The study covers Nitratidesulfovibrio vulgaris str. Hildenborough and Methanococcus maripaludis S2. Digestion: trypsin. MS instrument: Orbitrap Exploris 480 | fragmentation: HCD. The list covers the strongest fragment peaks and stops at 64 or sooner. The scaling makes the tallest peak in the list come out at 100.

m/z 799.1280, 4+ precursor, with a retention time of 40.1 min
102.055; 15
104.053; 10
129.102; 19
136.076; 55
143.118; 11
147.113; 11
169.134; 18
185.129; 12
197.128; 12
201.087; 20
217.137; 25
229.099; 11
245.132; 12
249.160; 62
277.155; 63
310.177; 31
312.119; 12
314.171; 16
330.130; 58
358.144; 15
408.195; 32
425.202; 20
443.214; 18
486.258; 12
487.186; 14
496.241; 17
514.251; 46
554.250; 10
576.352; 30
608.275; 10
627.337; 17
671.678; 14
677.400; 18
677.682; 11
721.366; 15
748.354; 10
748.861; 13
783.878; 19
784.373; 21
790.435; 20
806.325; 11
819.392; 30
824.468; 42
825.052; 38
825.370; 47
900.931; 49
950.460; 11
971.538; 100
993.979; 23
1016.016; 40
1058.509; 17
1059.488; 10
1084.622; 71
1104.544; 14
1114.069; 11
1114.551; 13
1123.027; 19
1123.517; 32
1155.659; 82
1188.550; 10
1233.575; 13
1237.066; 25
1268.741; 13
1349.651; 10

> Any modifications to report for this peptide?
No, there is none to report.

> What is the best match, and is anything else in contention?
LYMIAEPMEESVYAAYVEGKLHDEDYK [almost certain]

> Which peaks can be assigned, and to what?
Imm-E at 102.055, Imm-M at 104.053, y1-H2O at 129.102, Imm-Y at 136.076, y1 at 147.113, a2 at 249.160, b2 at 277.155, y2 at 310.177, internal-IAE at 314.171, internal-EPM at 358.144, b3 at 408.195, y3 at 425.202, internal-EPME at 487.186, y4 at 554.250, y10-H2O++ at 608.275, b6 at 721.366, y12++ at 748.354, y12++ 13C at 748.861, y13++ at 783.878, y13++ 13C at 784.373, y6 at 806.325, y14++ at 819.392, y21+++ at 825.052, y15++ at 900.931, y16++ at 950.460, y17++ at 993.979, y18++ at 1058.509, y9 at 1104.544, y19++ at 1123.027, y20++ at 1188.550, y10 at 1233.575, y21++ at 1237.066
Apparently also in the isolation window: EAEIAIFFTPFGKK/2 at m/z 799.44, with b2 at 201.087, b3 at 330.130, b4 at 443.214, b5 at 514.251, y5 at 576.352, b6 at 627.337, y6 at 677.400, y7 at 824.468, y8 at 971.538, y9 at 1084.622, y10 at 1155.659, y11 at 1268.741